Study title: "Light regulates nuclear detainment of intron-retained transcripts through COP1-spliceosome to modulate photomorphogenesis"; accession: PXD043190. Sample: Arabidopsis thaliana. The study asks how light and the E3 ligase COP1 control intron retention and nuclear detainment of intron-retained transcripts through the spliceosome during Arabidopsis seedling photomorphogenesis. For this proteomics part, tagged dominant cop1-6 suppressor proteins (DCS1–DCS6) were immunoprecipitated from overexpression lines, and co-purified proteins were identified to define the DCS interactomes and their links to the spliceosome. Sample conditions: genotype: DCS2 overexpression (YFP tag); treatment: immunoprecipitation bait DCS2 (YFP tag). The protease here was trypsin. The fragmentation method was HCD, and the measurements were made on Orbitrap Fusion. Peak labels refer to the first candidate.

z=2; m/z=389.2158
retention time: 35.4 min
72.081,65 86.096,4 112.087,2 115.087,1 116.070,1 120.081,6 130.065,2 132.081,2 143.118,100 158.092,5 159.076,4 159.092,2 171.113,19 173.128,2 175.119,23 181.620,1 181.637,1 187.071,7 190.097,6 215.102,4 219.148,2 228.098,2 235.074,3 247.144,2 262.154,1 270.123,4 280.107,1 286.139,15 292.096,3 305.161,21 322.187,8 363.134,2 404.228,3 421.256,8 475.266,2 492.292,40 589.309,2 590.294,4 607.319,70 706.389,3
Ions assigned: 175.119 is y1 +R; 492.292 is y4 +LFG; 607.319 is y5 +D; 171.113 is b2 +VA; 286.139 is b3 +D; 158.092 is y1-NH3; 475.266 is y4-NH3; 589.309 is y5-H2O; 590.294 is y5-NH3; 143.118 is a2; 159.076 is int AD-CO; 187.071 is int AD; 72.081 is Imm-V; 86.096 is Imm-L/I; 112.087 is Imm-R-NH3; 120.081 is Imm-F
Peptide call: VADLFGR
Estimated probability: 60%
Other contenders: VADLGFR (5%); something unlisted (35%)